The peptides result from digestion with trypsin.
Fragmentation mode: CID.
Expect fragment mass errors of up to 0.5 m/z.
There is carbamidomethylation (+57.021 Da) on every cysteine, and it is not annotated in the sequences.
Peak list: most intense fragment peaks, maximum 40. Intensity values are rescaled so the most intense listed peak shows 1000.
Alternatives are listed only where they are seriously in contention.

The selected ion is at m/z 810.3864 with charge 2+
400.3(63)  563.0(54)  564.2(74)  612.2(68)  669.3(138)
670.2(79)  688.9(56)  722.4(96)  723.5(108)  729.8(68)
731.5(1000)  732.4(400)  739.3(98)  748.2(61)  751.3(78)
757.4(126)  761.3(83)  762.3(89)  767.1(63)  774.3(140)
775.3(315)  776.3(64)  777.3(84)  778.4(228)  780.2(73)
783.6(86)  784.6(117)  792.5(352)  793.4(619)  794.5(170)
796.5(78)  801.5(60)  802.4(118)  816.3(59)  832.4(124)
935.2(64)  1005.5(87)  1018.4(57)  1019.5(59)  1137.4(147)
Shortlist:
1) SAPQSMWYGPDRPK [0.99]
Modifications: none
Formula: C72H106N20O21S
Calculated mass: 1618.7562 Da
Mass error: +1.3 ppm
Explained intensity: 30%
Backbone bonds with an ion: 7 of 13
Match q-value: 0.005
Observed mass: 1618.758 Da
Residues whose order the peaks leave open: P3-M6, P10-D11, R12-K14
Fragment matches: 400.3 -> y3, 612.2 -> y5, 669.3 -> y6, 832.4 -> y7, 1018.4 -> y8, 731.5 -> y12 2+, 767.1 -> y13 2+, 722.4 -> y12-H2O 2+, 801.5 -> prec-H2O 2+, 670.2 -> y6 M+1